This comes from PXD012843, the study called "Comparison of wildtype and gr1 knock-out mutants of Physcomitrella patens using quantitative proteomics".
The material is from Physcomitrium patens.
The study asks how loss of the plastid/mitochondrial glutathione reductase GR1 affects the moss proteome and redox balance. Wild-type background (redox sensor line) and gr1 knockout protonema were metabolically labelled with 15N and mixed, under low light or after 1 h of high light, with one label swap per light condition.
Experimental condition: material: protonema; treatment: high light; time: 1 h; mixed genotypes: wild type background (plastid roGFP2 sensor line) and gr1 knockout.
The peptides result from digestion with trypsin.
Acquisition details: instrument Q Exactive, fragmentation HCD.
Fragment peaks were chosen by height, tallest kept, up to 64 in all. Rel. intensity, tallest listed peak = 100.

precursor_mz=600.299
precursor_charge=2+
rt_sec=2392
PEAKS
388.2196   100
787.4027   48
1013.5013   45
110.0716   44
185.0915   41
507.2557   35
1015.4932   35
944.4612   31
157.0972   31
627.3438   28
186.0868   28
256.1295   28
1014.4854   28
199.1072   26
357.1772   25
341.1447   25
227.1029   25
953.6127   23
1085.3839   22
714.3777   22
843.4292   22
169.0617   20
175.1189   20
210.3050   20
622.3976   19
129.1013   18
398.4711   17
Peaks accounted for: y4 388.2196; y7 627.3438; y8 714.3777; y9 843.4292; y10 944.4612; y11 1015.4932; b2 185.0915; b3 256.1295; b4 357.1772; y1-H2O 129.1013; a2 157.0972
Match: SPATESPAAPGSK (prob. 0.99)
Theoretical neutral mass: 1198.5830 Da
Explained intensity: 46%
Bond coverage: 6 of 12
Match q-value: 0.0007
Neutral mass: 1198.583 Da
Order not shown by the fragments: S1-P2, P7-A9, P10-K13